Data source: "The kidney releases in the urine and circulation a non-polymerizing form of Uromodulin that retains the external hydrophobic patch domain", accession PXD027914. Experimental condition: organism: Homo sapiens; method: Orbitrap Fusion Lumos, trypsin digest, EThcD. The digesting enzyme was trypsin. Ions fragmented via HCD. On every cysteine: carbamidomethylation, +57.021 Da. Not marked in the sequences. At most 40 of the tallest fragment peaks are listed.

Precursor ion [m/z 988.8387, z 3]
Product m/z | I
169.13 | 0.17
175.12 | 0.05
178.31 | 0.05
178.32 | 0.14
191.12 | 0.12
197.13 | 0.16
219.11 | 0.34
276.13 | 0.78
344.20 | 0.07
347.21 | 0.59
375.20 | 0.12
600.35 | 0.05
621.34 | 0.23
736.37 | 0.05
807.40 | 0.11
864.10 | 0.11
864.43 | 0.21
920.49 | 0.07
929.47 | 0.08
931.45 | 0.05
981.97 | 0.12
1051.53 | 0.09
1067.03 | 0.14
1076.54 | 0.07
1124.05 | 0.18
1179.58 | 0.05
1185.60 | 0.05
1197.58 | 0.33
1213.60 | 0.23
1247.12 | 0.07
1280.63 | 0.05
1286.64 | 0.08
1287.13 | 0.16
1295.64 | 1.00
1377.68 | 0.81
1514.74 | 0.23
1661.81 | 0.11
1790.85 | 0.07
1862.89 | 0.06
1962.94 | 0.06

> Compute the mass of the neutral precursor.
2963.494 Da, i.e. (m/z − 1.00728) × 3.

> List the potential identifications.
FAGVPVFNGLTAEFHPTQMIADTLTMR
Confidence in the match: high
Not ruled out: none found

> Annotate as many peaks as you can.
int. VP-CO at 169.13, y1 at 175.12, a2 at 191.12, int. VP at 197.13, b2 at 219.11, b3 at 276.13, int. PVF at 344.20, a4 at 347.21, b4 at 375.20, y5 at 621.34, y6 at 736.37, y7 at 807.40, y8 at 920.49, y16++ at 931.45, y17++ at 981.97, y9 at 1051.53, y19++ at 1067.03, y20++ at 1124.05, y10 at 1179.58, y21++ at 1197.58, y22++ at 1247.12, y11 at 1280.63, b13-NH3 at 1286.64, y23-NH3++ at 1287.13, y23++ at 1295.64, y12 at 1377.68, y13 at 1514.74, y14 at 1661.81, y15 at 1790.85, y17 at 1962.94